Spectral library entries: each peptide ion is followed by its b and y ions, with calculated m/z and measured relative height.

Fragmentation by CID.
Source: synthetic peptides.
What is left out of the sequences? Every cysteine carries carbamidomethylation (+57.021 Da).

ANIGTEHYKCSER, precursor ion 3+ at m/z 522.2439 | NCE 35
186.087	14	b2
299.171	4	b3
340.163	1	y5(2+)
421.695	4	y6(2+)
490.224	4	y7(2+)
507.754	1	b9(2+)
551.224	3	y4
554.746	3	y8(2+)
605.269	12	y9(2+)
633.780	100	y10(2+)
690.322	60	y11(2+)
695.806	2	b12(2+)
747.344	3	y12(2+)

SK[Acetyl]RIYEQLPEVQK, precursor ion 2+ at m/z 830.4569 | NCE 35
258.145	5	b2
275.171	3	y2
357.213	1	y6(2+)
374.240	7	y3
414.246	3	b3
474.251	2	b7(2+)
503.282	1	y4
527.330	3	b4
530.793	2	b8(2+)
567.295	2	y9(2+)
579.319	2	b9(2+)
600.335	46	y5
643.841	4	b10(2+)
690.393	6	b5
693.375	3	b11(2+)
701.888	3	y11(2+)
713.419	7	y6
757.404	3	b12(2+)
786.941	1	y12(2+)
819.436	13	b6
841.478	3	y7
947.495	17	b7
970.520	3	y8
1060.579	100	b8
1133.584	4	y9
1157.631	2	b9
1246.668	3	y10
1286.674	25	b10
1385.742	30	b11
1513.801	12	b12

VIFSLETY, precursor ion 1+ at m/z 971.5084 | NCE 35
360.228	3	b3
412.171	1	y3
447.260	9	b4
525.255	4	y4
560.344	36	b5
612.288	9	y5
689.387	79	b6
759.356	32	y6
790.435	100	b7

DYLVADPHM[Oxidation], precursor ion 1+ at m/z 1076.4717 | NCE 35
303.112	2	y2
392.182	2	b3
400.165	100	y3
515.192	4	y4
562.287	2	b5
586.229	12	y5
677.314	4	b6
685.297	10	y6
774.367	3	b7
798.381	13	y7
911.426	43	b8
961.445	24	y8

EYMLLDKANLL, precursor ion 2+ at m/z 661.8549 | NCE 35
245.186	6	y2
293.113	6	b2
359.229	2	y3
424.154	9	b3
430.266	2	y4
482.744	1	b8(2+)
515.802	2	y9(2+)
537.238	11	b4
539.766	13	b9(2+)
558.361	10	y5
596.308	100	b10(2+)
650.322	10	b5
673.388	33	y6
765.349	11	b6
786.472	33	y7
893.444	3	b7
899.556	17	y8
964.481	6	b8
1030.597	9	y9
1078.524	25	b9
1191.608	5	b10

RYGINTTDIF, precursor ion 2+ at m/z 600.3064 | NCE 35
279.170	7	y2
320.172	1	b2
353.188	1	b6(2+)
377.193	3	b3
394.197	2	y3
403.711	1	b7(2+)
461.225	36	b8(2+)
490.277	9	b4
495.245	11	y4
517.767	100	b9(2+)
705.368	5	b6
710.336	4	y6
806.416	46	b7
921.442	53	b8
1034.526	29	b9

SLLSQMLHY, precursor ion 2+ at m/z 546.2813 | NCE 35
182.081	22	y1
201.123	54	b2
314.207	38	b3
319.140	41	y2
389.681	3	y6(2+)
401.239	14	b4
432.224	24	y3
446.223	81	y7(2+)
455.744	39	b8(2+)
502.765	17	y8(2+)
529.298	86	b5
563.265	27	y4
660.339	9	b6
691.323	20	y5
773.423	20	b7
778.355	79	y6
891.439	100	y7
910.482	28	b8

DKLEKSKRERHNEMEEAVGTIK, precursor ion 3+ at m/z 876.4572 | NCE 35
260.197	3	y2
361.245	3	y3
418.266	14	y4
486.256	6	b4
517.334	6	y5
588.372	14	y6
614.351	6	b5
635.865	17	b10(2+)
679.324	6	y12(2+)
704.394	29	b11(2+)
717.414	14	y7
757.375	40	y13(2+)
761.416	9	b12(2+)
821.896	46	y14(2+)
825.937	26	b13(2+)
829.478	6	b7
846.457	6	y8
891.457	9	b14(2+)
899.947	3	y15(2+)
955.979	43	b15(2+)
963.994	6	y16(2+)
977.497	20	y9
985.579	9	b8
1007.510	14	y17(2+)
1020.500	54	b16(2+)
1056.019	74	b17(2+)
1071.558	40	y18(2+)
1105.553	100	b18(2+)
1106.540	11	y10
1114.621	20	b9
1134.063	26	b19(2+)
1136.079	9	y19(2+)
1184.587	49	b20(2+)
1192.621	11	y20(2+)
1220.583	6	y11
1241.129	94	b21(2+)
1270.723	3	b10
1357.642	11	y12

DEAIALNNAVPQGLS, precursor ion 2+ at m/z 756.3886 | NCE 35
245.077	1	b2
316.114	3	b3
429.198	4	b4
500.235	4	b5
501.267	100	y5
600.335	8	y6
613.319	10	b6
671.372	2	y7
727.362	7	b7
785.415	4	y8
841.405	1	b8
899.458	15	y9
912.442	8	b9
1011.511	96	b10
1012.542	42	y10
1083.579	12	y11
1196.663	1	y12
1236.622	2	b12
1293.643	2	b13

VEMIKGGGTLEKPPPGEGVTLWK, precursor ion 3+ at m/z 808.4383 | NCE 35
229.118	1	b2
333.192	3	y2
360.159	9	b3
445.243	5	y8(2+)
446.276	3	y3
473.243	4	b4
493.771	9	b10(2+)
542.295	17	y10(2+)
547.324	2	y4
590.822	100	y11(2+)
601.338	2	b5
622.339	2	b12(2+)
646.392	2	y5
654.869	11	y12(2+)
658.359	3	b6
670.866	6	b13(2+)
703.414	6	y6
715.381	3	b7
719.390	3	y13(2+)
767.919	2	b15(2+)
772.402	6	b8
775.932	8	y14(2+)
796.429	5	b16(2+)
826.456	2	y15(2+)
832.456	3	y7
854.967	2	y16(2+)
860.951	3	b17(2+)
873.450	2	b9
883.478	8	y17(2+)
889.478	3	y8
911.989	41	y18(2+)
938.995	2	b19(2+)
976.036	22	y19(2+)
986.534	19	b10
989.519	2	b20(2+)
1032.578	7	y20(2+)
1046.061	4	b21(2+)
1083.583	15	y10
1098.098	9	y21(2+)
1115.577	23	b11
1139.101	3	b22(2+)
1162.620	2	y22(2+)
1180.636	46	y11
1243.672	36	b12
1308.731	2	y12

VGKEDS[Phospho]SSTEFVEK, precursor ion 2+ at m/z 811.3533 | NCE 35
276.155	22	y2
285.192	13	b3
375.224	24	y3
414.235	31	b4
435.666	3	b8(2+)
463.727	3	y8(2+)
486.190	2	b9(2+)
522.292	72	y4
529.262	100	b5
547.226	5	y9(2+)
550.711	2	b10(2+)
624.245	4	b11(2+)
651.335	22	y5
669.261	3	y11(2+)
673.779	4	b12(2+)
696.260	5	b6
733.308	51	y12(2+)
738.301	8	b13(2+)
752.383	32	y6
761.819	44	y13(2+)
783.292	10	b7
839.415	54	y7
870.324	1	b8
926.447	4	y8
971.372	3	b9
1093.445	33	y9
1100.414	23	b10
1208.472	21	y10
1247.483	14	b11
1337.514	11	y11
1346.551	22	b12
1475.594	16	b13

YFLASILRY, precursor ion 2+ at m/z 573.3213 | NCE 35
182.081	13	y1
282.679	64	y4(2+)
311.139	70	b2
338.182	22	y2
418.255	3	y7(2+)
424.223	35	b3
451.266	38	y3
482.784	78	b8(2+)
495.260	29	b4
564.350	52	y4
582.292	2	b5
651.382	65	y5
695.376	11	b6
722.420	64	y6
808.460	7	b7
835.504	100	y7
964.561	31	b8
982.572	3	y8